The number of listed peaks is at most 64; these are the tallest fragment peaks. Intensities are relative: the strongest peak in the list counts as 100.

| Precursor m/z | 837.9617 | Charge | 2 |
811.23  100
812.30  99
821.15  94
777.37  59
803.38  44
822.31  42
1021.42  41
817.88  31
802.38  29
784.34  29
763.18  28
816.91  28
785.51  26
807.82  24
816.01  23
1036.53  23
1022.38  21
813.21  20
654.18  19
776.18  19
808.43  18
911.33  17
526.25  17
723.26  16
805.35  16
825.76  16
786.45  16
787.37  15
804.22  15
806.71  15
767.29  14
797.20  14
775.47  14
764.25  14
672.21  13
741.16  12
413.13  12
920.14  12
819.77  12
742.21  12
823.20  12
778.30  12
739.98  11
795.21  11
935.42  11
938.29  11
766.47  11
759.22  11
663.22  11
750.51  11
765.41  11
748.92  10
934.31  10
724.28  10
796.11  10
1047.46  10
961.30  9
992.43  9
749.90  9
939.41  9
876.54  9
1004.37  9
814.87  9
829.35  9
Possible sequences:
- (cam)-LLELQSIGTNNFLR (0.75)
- something unlisted (0.25)
Neutral mass: 1673.909 Da
Annotation:
811.23  100 <?>
812.30  99 <?>
821.15  94 <y7>
777.37  59 <?>
803.38  44 <?>
822.31  42 <y7 13C>
1021.42  41 <y9>
817.88  31 <?>
802.38  29 <?>
784.34  29 <?>
763.18  28 <?>
816.91  28 <?>
785.51  26 <?>
807.82  24 <?>
816.01  23 <?>
1036.53  23 <?>
1022.38  21 <y9 13C>
813.21  20 <?>
654.18  19 <b5>
776.18  19 <?>
808.43  18 <?>
911.33  17 <b8>
526.25  17 <b4>
723.26  16 <b6-H2O>
805.35  16 <?>
825.76  16 <?>
786.45  16 <?>
787.37  15 <?>
804.22  15 <?>
806.71  15 <?>
767.29  14 <?>
797.20  14 <?>
775.47  14 <?>
764.25  14 <y6>
672.21  13 <?>
741.16  12 <?>
413.13  12 <b3>
920.14  12 <?>
819.77  12 <?>
742.21  12 <?>
823.20  12 <?>
778.30  12 <?>
739.98  11 <?>
795.21  11 <?>
935.42  11 <?>
938.29  11 <?>
766.47  11 <?>
759.22  11 <?>
663.22  11 <y5>
750.51  11 <?>
765.41  11 <?>
748.92  10 <?>
934.31  10 <y8>
724.28  10 <?>
796.11  10 <?>
1047.46  10 <?>
961.30  9 <?>
992.43  9 <?>
749.90  9 <?>
939.41  9 <?>
876.54  9 <?>
1004.37  9 <y9-NH3>
814.87  9 <?>
829.35  9 <?>

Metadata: Enzymatic digestion was performed using trypsin. The peptide ions were fragmented by CID. Low-resolution MS/MS; allow 0.5 m/z on fragment masses.